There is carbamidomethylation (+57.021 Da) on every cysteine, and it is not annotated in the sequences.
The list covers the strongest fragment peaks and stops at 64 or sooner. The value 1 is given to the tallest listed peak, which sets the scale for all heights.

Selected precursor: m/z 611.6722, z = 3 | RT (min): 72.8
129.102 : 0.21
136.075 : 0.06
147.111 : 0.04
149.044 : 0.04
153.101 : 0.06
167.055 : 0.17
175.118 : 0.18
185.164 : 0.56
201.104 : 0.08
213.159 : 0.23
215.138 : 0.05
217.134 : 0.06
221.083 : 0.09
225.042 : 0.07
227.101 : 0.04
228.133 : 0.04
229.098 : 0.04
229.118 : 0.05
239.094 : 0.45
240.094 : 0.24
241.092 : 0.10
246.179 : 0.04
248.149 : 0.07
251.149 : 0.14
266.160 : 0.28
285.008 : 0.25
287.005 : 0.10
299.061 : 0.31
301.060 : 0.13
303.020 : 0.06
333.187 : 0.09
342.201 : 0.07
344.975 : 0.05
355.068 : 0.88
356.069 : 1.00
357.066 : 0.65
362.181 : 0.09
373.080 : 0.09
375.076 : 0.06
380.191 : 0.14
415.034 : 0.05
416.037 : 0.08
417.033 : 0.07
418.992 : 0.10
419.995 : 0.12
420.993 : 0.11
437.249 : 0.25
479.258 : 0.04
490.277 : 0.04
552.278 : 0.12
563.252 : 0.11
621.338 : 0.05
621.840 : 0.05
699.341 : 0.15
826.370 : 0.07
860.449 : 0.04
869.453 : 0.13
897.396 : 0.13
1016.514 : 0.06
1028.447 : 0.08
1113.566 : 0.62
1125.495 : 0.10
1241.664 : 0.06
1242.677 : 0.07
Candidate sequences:
* LVELHKPFGLFDYVR: 0.99
Calculated monoisotopic mass: 1831.9985 Da; Precursor error: -2.0 ppm; Matched intensity: 29%; Bond coverage: 10 of 14; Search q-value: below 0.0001; Protein: UDP-N-acetylglucosamine 2-epimerase (NITMOv2_3487, A0A0K2GG94); Location: 257-271; Order not fixed by the main ion series: L1-V2, L4-H5, G9-L10, Y13-V14
Labelled peaks:
136.075	immonium Y
175.118	y1
185.164	a2
213.159	b2
342.201	b3
362.181	internal ELH-H2O
380.191	internal ELH
437.249	y3
479.258	internal VELH
552.278	y4
621.338	y10++
621.840	y10++ isotope
699.341	y5
869.453	y7
1016.514	y8
1113.566	y9
1241.664	y10
1242.677	y10 isotope

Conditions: Biological source: Nitrospira moscoviensis. Recorded for this sample: run type: fraction series; strain: M-1; genome: NZ_CP011801.1; material: cells; medium: NOB mineral salts medium with nitrite; setting: membrane bioreactor, steady state; extract: soluble protein fraction, high pH reversed-phase fractionated; fraction: high pH fraction 8. Protease for the digest: trypsin. Measured on Q Exactive.